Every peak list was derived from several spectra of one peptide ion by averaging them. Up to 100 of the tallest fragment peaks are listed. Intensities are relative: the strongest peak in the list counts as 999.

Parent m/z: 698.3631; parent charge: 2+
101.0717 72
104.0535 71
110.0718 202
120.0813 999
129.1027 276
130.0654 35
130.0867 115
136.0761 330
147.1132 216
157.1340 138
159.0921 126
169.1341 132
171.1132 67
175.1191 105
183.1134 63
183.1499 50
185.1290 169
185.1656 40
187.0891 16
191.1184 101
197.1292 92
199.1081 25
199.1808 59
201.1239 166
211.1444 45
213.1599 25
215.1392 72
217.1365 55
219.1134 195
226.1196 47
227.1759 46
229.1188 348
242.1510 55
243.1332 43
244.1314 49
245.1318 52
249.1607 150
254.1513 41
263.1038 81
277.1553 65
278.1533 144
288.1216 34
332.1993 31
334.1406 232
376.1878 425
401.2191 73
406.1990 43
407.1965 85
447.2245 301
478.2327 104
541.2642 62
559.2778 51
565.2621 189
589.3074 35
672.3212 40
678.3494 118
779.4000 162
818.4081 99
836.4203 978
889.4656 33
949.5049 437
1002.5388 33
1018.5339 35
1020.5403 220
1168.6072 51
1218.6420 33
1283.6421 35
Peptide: LDFAIGTLSAEMK (0.99)
Theoretical neutral mass: 1394.7116 Da
Share of listed intensity explained: 74%
Protein match: HTH-type transcriptional regulator TdcA (tdcA, P0ACQ7)
Residues whose order the peaks leave open: L1-D2
Matched peaks: y1 at 147.1132; y2 at 278.1533; y3 at 407.1965; y4 at 478.2327; y5 at 565.2621; y6 at 678.3494; y7 at 779.4000; y8 at 836.4203; y9 at 949.5049; y10 at 1020.5403; b2 at 229.1188; b3 at 376.1878; b4 at 447.2245; y1-H2O at 129.1027; y1-NH3 at 130.0867; y8-H2O at 818.4081; y10-H2O at 1002.5388; a2 at 201.1239; internal-AI-CO at 157.1340; internal-IG at 171.1132; internal-AI at 185.1290; internal-FA-CO at 191.1184; internal-TL-H2O at 197.1292; internal-TL at 215.1392; internal-FA at 219.1134; internal-AIG at 242.1510; internal-DF at 263.1038; internal-SAE at 288.1216; internal-FAI at 332.1993; internal-DFA at 334.1406; imm. M at 104.0535; imm. F at 120.0813

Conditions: The sample derives from Escherichia coli. Peptide fragmentation: HCD.